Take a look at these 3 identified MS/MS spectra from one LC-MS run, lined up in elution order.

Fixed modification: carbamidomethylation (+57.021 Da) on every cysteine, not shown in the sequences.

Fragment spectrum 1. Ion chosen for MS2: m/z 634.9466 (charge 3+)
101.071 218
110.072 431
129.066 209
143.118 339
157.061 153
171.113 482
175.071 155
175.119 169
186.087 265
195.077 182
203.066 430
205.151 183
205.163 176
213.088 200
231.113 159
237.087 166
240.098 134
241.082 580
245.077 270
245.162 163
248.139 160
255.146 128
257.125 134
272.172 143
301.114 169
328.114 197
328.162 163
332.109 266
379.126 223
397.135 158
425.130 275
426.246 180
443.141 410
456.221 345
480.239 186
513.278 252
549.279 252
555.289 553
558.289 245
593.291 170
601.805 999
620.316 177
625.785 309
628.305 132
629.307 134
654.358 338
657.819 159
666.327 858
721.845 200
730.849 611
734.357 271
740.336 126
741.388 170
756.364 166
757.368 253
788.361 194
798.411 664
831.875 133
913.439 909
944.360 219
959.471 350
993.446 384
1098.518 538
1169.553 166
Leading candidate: (-17.03)-QESDEESRPQNANYPR
Conf.: 99%
Annotated peaks:
101.071 218 imm Q
110.072 431 none
129.066 209 none
143.118 339 none
157.061 153 none
171.113 482 none
175.071 155 none
175.119 169 y1
186.087 265 none
195.077 182 none
203.066 430 none
205.151 183 none
205.163 176 none
213.088 200 a2
231.113 159 none
237.087 166 none
240.098 134 none
241.082 580 b2
245.077 270 none
245.162 163 none
248.139 160 none
255.146 128 y2-NH3
257.125 134 none
272.172 143 y2
301.114 169 none
328.114 197 b3
328.162 163 none
332.109 266 internal ESD
379.126 223 none
397.135 158 none
425.130 275 b4-H2O
426.246 180 none
443.141 410 b4
456.221 345 none
480.239 186 y8^2
513.278 252 none
549.279 252 y4
555.289 553 none
558.289 245 y9^2
593.291 170 y10-NH3^2
601.805 999 y10^2
620.316 177 y5
625.785 309 none
628.305 132 none
629.307 134 none
654.358 338 none
657.819 159 y11-NH3^2
666.327 858 y11^2
721.845 200 y12-H2O^2
730.849 611 y12^2
734.357 271 y6
740.336 126 none
741.388 170 none
756.364 166 none
757.368 253 none
788.361 194 y13^2
798.411 664 none
831.875 133 y14^2
913.439 909 none
944.360 219 b8
959.471 350 y8
993.446 384 none
1098.518 538 none
1169.553 166 none

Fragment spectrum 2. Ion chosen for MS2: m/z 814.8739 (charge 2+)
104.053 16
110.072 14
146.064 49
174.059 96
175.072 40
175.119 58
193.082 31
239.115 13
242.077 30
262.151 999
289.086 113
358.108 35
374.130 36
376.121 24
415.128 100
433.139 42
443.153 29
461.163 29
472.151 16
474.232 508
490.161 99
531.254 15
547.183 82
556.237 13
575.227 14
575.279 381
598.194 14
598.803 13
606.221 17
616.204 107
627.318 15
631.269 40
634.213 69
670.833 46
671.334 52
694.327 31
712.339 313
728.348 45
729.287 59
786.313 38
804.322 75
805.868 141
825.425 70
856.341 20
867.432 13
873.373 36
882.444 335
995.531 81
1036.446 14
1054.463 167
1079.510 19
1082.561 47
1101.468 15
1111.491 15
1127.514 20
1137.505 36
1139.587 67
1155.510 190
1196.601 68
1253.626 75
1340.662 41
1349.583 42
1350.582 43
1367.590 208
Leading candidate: (+42.01)-MDSGGGSLGLHTPDSR
Conf.: 99%
Annotated peaks:
104.053 16 imm M
110.072 14 imm H
146.064 49 a1
174.059 96 b1
175.072 40 none
175.119 58 y1
193.082 31 none
239.115 13 internal HT
242.077 30 none
262.151 999 y2
289.086 113 b2
358.108 35 b3-H2O
374.130 36 none
376.121 24 b3
415.128 100 b4-H2O
433.139 42 b4
443.153 29 none
461.163 29 none
472.151 16 b5-H2O
474.232 508 y4
490.161 99 b5
531.254 15 none
547.183 82 b6
556.237 13 none
575.227 14 none
575.279 381 y5
598.194 14 none
598.803 13 y12^2
606.221 17 a7
616.204 107 b7-H2O
627.318 15 y13^2
631.269 40 none
634.213 69 b7
670.833 46 y14^2
671.334 52 y14^2 13C
694.327 31 y6-H2O
712.339 313 y6
728.348 45 y15^2
729.287 59 b8-H2O
786.313 38 b9-H2O
804.322 75 b9
805.868 141 precursor-H2O^2
825.425 70 y7
856.341 20 none
867.432 13 none
873.373 36 none
882.444 335 y8
995.531 81 y9
1036.446 14 b11-H2O
1054.463 167 b11
1079.510 19 none
1082.561 47 y10
1101.468 15 none
1111.491 15 none
1127.514 20 a12
1137.505 36 b12-H2O
1139.587 67 y11
1155.510 190 b12
1196.601 68 y12
1253.626 75 y13
1340.662 41 y14
1349.583 42 b14-H2O
1350.582 43 b14-H2O 13C
1367.590 208 b14

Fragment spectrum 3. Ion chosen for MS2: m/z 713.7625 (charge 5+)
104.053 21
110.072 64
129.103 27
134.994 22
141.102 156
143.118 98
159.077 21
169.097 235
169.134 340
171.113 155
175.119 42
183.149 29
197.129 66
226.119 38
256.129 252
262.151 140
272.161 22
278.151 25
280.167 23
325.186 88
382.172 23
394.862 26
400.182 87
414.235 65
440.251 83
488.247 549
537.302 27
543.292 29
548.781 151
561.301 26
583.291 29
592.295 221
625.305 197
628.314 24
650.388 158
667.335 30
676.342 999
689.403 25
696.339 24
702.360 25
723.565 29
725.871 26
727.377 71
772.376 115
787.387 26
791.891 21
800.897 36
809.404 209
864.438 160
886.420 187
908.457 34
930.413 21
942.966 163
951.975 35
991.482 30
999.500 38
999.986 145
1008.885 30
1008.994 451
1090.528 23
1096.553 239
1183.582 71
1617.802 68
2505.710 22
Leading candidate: GITAAFKPTSQHYTNPTSNPVPASPINFHPESR isolated at M+1
Conf.: 90%
Annotated peaks:
104.053 21 none
110.072 64 imm H
129.103 27 none
134.994 22 none
141.102 156 internal PA-CO
143.118 98 a2
159.077 21 internal AS
169.097 235 internal PA
169.134 340 internal PV-CO
171.113 155 b2
175.119 42 y1
183.149 29 none
197.129 66 internal PV
226.119 38 none
256.129 252 internal PAS
262.151 140 y2
272.161 22 b3
278.151 25 none
280.167 23 none
325.186 88 b4-H2O
382.172 23 none
394.862 26 none
400.182 87 internal NPTS
414.235 65 b5
440.251 83 none
488.247 549 y4
537.302 27 none
543.292 29 b6-H2O
548.781 151 y9^2
561.301 26 b6
583.291 29 y10-H2O^2
592.295 221 y10^2
625.305 197 y5
628.314 24 none
650.388 158 none
667.335 30 y12-H2O^2
676.342 999 y12^2
689.403 25 b7
696.339 24 none
702.360 25 none
723.565 29 none
725.871 26 y13^2
727.377 71 none
772.376 115 y6
787.387 26 none
791.891 21 none
800.897 36 b15-NH3^2
809.404 209 b15^2
864.438 160 none
886.420 187 y7
908.457 34 b17^2
930.413 21 none
942.966 163 b18-H2O^2
951.975 35 b18^2
991.482 30 none
999.500 38 y8
999.986 145 b19-H2O^2
1008.885 30 none
1008.994 451 b19^2
1090.528 23 none
1096.553 239 y9
1183.582 71 y10
1617.802 68 b15
2505.710 22 none

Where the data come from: The biological source of the sample is Homo sapiens. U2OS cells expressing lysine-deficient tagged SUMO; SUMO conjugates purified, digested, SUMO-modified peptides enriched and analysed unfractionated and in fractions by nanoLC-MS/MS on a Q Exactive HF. Sample details: strain: U2OS; material: cells; method: Q Exactive HF. The peptides result from digestion with trypsin. The data were collected using HCD fragmentation.